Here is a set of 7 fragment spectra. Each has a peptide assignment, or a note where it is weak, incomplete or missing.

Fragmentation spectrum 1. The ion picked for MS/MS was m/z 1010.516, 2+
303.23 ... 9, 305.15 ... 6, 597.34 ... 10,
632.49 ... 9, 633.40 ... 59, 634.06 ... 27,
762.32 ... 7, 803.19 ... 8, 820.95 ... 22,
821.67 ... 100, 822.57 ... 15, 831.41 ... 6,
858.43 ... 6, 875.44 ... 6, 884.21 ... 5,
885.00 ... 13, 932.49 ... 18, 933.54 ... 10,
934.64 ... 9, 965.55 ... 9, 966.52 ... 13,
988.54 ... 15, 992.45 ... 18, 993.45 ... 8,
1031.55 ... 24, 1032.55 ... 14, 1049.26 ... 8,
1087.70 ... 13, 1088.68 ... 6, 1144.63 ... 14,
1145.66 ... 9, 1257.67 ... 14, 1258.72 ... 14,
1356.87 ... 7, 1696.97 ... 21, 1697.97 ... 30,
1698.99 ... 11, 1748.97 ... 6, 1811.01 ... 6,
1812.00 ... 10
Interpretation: HANPNEVLIVTTGSQGEPR with an M+1 precursor - fairly confident
Organism: Chlamydomonas reinhardtii
Fragment ions: 305.15 [b3-H2O], 762.32 [b7], 831.41 [y8], 858.43 [b8-NH3], 875.44 [b8], 932.49 [y9], 933.54 [y9 iso1], 988.54 [b9], 1031.55 [y10], 1032.55 [y10 iso1], 1087.70 [b10], 1088.68 [b10 iso1], 1144.63 [y11], 1145.66 [y11 iso1], 1257.67 [y12], 1258.72 [y12 iso1], 1356.87 [y13], 1696.97 [y16], 1811.01 [y17]

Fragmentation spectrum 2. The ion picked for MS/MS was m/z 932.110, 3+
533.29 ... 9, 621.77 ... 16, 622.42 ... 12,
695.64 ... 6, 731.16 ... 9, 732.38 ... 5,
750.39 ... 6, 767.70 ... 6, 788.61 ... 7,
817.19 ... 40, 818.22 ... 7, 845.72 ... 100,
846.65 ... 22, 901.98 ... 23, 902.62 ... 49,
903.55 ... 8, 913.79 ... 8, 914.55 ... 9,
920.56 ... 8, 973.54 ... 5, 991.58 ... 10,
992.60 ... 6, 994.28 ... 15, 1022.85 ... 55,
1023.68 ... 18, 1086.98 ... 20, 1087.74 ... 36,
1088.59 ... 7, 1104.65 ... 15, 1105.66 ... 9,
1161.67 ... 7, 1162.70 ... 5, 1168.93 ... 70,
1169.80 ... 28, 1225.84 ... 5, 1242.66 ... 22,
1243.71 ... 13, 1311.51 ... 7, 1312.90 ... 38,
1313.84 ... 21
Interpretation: ATDGLYEGIAIGGDAFPGSTLSDHC(+57.02)LR with an M+1 precursor - confident
Organism: Chlamydomonas reinhardtii
Fragment ions: 695.64 [y12^2+], 731.16 [y13^2+], 750.39 [b7], 788.61 [y14^2+], 817.19 [y15^2+], 845.72 [y16^2+], 901.98 [y17^2+], 920.56 [b9], 973.54 [b10-H2O], 991.58 [b10], 992.60 [b10 iso1], 994.28 [y19^2+], 1022.85 [y20^2+], 1086.98 [y21^2+], 1104.65 [b11], 1105.66 [b11 iso1], 1161.67 [b12], 1162.70 [b12 iso1], 1168.93 [y22^2+], 1242.66 [y11], 1243.71 [y11 iso1], 1311.51 [y25^2+]

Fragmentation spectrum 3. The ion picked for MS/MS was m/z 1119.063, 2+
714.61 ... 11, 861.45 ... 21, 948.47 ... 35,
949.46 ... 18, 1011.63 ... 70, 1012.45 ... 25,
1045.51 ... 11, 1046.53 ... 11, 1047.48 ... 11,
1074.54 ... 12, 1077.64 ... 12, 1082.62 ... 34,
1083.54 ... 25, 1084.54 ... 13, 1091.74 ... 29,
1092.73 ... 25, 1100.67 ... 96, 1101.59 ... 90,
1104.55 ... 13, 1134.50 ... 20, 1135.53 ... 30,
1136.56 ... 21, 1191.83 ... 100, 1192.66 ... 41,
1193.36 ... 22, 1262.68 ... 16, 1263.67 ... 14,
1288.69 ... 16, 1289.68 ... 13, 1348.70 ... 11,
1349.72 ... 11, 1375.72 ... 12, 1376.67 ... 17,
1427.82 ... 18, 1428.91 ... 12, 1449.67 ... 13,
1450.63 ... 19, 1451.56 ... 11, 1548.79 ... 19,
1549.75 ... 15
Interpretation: LTPESEGFLASGVSPFELEAR with an M+1 precursor - fairly confident
Organism: Chlamydomonas reinhardtii
Fragment ions: 861.45 [b8 or y7], 948.47 [y8], 949.46 [y8 iso1], 1011.63 [y19^2+], 1045.51 [b10], 1047.48 [y9], 1104.55 [y10], 1191.83 [y11], 1192.66 [y11 iso1], 1262.68 [y12], 1263.67 [y12 iso1], 1288.69 [b13], 1289.68 [b13 iso1], 1375.72 [y13 or b14]

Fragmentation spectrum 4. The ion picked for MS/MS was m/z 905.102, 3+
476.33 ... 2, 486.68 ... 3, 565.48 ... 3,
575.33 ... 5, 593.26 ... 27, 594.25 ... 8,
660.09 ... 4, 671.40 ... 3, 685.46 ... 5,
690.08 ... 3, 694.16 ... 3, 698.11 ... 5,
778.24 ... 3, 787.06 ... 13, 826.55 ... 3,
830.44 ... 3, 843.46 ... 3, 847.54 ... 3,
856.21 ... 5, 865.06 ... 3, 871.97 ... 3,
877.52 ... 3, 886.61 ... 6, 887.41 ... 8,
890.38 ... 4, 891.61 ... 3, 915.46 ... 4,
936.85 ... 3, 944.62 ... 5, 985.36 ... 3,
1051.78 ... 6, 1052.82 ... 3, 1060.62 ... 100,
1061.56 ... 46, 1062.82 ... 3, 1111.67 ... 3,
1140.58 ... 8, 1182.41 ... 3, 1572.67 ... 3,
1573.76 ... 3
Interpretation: HSVVAVPPQPQPATGSSSSGSSSSGSSSR with an M+1 precursor - fairly confident
Organism: Chlamydomonas reinhardtii
Fragment ions: 575.33 [b6-H2O], 593.26 [b6], 594.25 [b6 iso1], 787.06 [y18^2+], 887.41 [a9], 890.38 [y20-H2O^2+], 915.46 [b9], 985.36 [y11], 1060.62 [y23^2+], 1140.58 [b11], 1572.67 [y18], 1573.76 [y18 iso1]

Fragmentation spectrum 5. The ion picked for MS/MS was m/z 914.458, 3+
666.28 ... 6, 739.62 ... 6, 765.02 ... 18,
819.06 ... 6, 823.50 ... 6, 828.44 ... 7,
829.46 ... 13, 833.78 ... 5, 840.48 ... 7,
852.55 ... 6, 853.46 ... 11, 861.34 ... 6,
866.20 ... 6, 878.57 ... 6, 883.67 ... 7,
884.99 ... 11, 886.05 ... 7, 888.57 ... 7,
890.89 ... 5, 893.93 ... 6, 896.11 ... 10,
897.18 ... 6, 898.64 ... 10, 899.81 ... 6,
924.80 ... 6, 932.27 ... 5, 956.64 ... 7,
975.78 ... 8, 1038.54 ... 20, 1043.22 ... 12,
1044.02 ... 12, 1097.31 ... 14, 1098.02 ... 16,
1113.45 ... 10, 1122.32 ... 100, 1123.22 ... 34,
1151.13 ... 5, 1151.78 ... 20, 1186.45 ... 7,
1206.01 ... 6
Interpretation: ALANKPAPDAGAGSSSSSSGAGAGGSKPAPSK with an M+1 precursor - fairly confident
Organism: Chlamydomonas reinhardtii
Fragment ions: 666.28 [b7], 828.44 [y9], 878.57 [b9], 956.64 [y11], 1122.32 [y27^2+]

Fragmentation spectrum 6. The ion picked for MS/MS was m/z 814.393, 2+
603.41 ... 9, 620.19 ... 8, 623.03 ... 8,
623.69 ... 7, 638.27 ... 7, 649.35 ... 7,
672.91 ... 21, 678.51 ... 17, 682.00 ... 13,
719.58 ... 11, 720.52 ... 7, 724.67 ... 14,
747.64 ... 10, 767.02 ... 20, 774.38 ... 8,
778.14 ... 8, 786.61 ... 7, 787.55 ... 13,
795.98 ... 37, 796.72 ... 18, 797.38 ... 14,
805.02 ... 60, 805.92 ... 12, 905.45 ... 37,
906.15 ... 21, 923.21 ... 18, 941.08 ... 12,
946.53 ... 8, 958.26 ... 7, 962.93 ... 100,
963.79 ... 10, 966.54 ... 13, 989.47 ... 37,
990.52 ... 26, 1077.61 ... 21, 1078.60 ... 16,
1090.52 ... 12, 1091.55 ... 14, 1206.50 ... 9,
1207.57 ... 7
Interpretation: TYGSQTPEFQALER with an M+1 precursor - tentative
Fragment ions: 620.19 [b6-H2O], 638.27 [b6], 682.00 [y12^2+], 805.02 [parent-H2O^2+], 989.47 [y8], 990.52 [y8 iso1], 1090.52 [y9]

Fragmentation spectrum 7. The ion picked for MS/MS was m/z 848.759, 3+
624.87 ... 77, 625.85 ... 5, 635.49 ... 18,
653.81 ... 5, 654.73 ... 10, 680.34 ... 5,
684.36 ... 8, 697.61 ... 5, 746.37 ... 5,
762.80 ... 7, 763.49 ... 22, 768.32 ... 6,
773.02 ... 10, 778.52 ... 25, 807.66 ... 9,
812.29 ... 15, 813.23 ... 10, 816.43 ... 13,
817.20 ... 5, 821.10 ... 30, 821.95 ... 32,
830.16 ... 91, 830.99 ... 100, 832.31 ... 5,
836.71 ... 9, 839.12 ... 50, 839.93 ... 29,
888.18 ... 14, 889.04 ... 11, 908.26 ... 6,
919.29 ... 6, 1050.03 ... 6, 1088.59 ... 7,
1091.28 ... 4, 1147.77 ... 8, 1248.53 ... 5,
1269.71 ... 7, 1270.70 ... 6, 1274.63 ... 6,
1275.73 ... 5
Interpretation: HDNTLVYSTGWPNAQLQATTIGR with an M+1 precursor - tentative
Fragment ions: 635.49 [y12^2+], 680.34 [b6], 746.37 [y7], 807.66 [y15^2+], 1088.59 [b10], 1269.71 [y12], 1270.70 [y12 iso1], 1274.63 [b11], 1275.73 [b11 iso1]

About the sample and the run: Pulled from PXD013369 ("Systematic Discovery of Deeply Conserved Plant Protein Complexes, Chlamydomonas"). The sample analysed here came from Chlamydomonas reinhardtii. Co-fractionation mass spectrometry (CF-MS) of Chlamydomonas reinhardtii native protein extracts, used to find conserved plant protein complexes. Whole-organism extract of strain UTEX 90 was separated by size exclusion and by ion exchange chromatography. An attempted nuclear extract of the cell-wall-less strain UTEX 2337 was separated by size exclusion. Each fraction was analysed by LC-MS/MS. Protease used: trypsin. Fragment m/z values are accurate only to about 0.5.